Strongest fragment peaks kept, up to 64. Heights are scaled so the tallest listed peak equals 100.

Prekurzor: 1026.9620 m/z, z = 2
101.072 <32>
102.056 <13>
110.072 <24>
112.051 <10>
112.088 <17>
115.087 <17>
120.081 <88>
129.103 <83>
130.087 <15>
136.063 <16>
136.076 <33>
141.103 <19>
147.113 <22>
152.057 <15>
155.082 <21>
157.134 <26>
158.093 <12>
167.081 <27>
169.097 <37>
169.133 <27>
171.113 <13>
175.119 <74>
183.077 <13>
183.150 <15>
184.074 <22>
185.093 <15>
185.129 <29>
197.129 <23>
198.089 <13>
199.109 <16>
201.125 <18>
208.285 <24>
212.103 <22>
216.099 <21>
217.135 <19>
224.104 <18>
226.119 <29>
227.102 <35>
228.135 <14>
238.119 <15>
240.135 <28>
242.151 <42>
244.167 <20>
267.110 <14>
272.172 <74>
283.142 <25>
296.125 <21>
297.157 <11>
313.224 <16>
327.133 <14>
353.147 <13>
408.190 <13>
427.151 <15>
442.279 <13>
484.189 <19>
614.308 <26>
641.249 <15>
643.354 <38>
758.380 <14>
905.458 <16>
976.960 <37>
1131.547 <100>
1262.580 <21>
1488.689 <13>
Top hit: ALGVGS(ph)PEMPEFDSNGLPR - 99%
Explained intensity: 36%; Cleavages seen: 11 of 18; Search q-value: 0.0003; From protein: Dynactin subunit (NCU16400, V5IQ39)
Peaks accounted for: 175.119: y(1), 272.172: y(2), 442.279: y(4), 643.354: y(6), 758.380: y(7), 905.458: y(8), 1131.547: y(10), 1262.580: y(11), 1488.689: y(13), 185.129: b(2), 242.151: b(3), 158.093: y(1)-NH3, 157.134: a(2), 102.056: immonium E, 112.088: immonium R-NH3, 120.081: immonium F

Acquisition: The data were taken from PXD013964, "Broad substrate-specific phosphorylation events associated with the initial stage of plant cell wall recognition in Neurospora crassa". Sample from Neurospora crassa. Experimental condition: strain: FGSC 2489; genotype: wild type; medium: Vogel's salts, pre-grown on 2% sucrose; treatment: D-galacturonic acid + L-rhamnose; dose: 1 mM each; time: 2 minute; extract: IMAC phosphopeptide enrichment. The digesting enzyme was trypsin. What were the spectra measured on? Q Exactive.